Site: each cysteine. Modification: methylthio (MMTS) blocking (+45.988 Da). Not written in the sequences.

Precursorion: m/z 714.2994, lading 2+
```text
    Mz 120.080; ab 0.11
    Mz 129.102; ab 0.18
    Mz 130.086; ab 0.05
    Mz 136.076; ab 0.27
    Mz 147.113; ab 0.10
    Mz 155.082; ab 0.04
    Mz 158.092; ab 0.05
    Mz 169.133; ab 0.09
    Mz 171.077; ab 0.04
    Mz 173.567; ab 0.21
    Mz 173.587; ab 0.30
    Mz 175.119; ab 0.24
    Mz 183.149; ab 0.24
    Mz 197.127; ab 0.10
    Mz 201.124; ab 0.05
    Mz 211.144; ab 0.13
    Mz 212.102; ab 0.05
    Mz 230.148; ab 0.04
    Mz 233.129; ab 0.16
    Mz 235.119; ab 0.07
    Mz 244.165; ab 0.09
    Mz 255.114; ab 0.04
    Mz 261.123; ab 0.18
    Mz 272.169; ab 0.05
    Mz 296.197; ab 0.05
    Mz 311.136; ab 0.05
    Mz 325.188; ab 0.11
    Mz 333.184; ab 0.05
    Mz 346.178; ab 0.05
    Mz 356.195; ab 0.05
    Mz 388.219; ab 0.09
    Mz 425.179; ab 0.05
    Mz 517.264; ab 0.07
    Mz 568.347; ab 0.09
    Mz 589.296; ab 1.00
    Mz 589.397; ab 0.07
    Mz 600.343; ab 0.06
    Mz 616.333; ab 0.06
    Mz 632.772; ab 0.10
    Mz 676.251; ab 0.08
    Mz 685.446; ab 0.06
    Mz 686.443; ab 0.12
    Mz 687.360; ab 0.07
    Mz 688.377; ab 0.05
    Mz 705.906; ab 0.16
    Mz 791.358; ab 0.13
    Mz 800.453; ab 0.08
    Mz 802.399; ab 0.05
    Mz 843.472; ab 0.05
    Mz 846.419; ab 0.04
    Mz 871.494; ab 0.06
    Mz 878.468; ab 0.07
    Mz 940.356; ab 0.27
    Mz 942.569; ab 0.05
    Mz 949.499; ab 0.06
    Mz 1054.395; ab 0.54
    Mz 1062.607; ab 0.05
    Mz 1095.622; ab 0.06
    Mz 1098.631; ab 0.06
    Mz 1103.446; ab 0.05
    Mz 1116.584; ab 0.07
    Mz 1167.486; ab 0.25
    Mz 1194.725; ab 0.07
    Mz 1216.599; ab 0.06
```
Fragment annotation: 136.076 Imm-Y, 158.092 y1-NH3, 175.119 y1, 183.149 internal-PL-CO, 211.144 internal-PL, 233.129 a2, 261.123 b2, 325.188 internal-PLN, 356.195 b3-H2O, 589.296 y5, 632.772 y11²⁺, 676.251 internal-PLNCSD, 791.358 y7, 940.356 y8, 1054.395 y9, 1167.486 y10
Assignment: YPLNCSDPTSER
Estimated probability: 99%
PTMs: only the fixed ones
Elemental formula: C58H90N16O22S2
Monoisotopic mass: 1426.5857 Da
Precursor error: -1.0 ppm
Matched intensity: 51%
Cleavages seen: 7 of 11
From protein: Tyrosine-protein phosphatase non-receptor type 6 (Ptpn6, P29351)
Protein positions: 98-109
Neutral mass: 1426.584 Da

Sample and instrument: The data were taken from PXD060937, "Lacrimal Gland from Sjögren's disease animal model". Species sampled: Mus musculus. Recorded for this sample: material: lacrimal gland; strain: NOR/LtJ (NOD-derived); health: Sjögren's disease model (dry eye); time: 38 weeks of age; extract: urea lysate, S-Trap tryptic digest. The protease used was trypsin. Fragmentation by HCD; spectra measured on Orbitrap Fusion ETD.